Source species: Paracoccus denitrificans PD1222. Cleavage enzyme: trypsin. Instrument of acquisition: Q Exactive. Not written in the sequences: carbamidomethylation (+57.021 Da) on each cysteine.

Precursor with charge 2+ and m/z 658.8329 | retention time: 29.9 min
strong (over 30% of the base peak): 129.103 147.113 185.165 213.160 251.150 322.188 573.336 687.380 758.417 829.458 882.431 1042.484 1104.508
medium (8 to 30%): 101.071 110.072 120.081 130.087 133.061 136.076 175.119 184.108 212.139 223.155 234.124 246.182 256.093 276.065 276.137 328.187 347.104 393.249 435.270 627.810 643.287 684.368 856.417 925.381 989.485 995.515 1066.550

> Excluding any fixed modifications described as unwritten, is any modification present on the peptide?
Nope.

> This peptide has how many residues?
The peptide has 12 residues.

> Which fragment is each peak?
{"y1": 175.119, "y5": 573.336, "y6": 687.380, "y7": 758.417, "y8": 829.458, "y9": 989.485, "y10": 1104.508, "b2": 213.160, "b3": 328.187, "a2": 185.165, "DCA internal": 347.104}

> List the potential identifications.
IVDCAANPTLSR
Assignment confidence: 99%
Alternatives: none in contention
Apparently also in the isolation window: LHALPSPAPEER (2+), giving b2 251.150, b3 322.188, b4 435.270, y8 882.431, y9 995.515, y10 1066.550